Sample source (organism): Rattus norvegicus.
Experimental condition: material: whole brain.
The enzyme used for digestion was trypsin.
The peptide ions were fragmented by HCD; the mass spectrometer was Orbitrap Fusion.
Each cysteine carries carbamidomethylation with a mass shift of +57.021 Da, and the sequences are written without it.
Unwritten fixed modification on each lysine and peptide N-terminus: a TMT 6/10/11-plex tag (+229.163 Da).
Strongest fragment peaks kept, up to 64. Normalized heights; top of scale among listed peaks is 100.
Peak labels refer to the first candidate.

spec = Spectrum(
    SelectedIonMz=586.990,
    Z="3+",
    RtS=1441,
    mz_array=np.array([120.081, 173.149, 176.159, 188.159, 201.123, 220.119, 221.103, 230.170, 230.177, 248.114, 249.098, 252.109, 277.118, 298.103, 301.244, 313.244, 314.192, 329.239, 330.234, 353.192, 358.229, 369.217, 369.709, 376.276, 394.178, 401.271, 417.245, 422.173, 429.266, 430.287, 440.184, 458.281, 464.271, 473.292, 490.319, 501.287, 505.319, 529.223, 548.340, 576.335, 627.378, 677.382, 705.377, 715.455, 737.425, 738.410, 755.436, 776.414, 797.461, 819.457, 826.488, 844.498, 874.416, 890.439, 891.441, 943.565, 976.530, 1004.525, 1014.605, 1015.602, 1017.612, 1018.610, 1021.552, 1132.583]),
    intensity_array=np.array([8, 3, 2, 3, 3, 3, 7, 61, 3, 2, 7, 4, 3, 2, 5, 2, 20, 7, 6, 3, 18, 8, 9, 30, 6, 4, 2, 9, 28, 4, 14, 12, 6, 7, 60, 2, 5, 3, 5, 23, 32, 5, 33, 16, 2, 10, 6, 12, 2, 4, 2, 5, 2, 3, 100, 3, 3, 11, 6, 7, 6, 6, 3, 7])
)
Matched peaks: 891.441 (b6), 230.170 (whole tag), 490.319 (y2), 705.377 (b4), 627.378 (y3), 376.276 (y1), 429.266 (b2), 576.335 (b3), 314.192 (y3++), 358.229 (b1), 776.414 (b5), 1004.525 (b7), 738.410 (y4-NH3), 369.709 (y4-NH3++), 120.081 (imm. F), 473.292 (y2-NH3), 1132.583 (b8), 330.234 (a1), 755.436 (y4), 677.382 (a4), 548.340 (a3), 252.109 (int(HN)), 401.271 (a2), 976.530 (a7), 277.118 (int(FE)), 737.425 (y4-H2O), 874.416 (b6-NH3)
Suggested sequence: QAFEADIQHNK
Est. probability: 99%
Other candidates: nothing close
Calculated monoisotopic mass: 1757.9466 Da
Bonds covered: 10 of 10
Organism: Rattus norvegicus
Order not fixed by the main ion series: none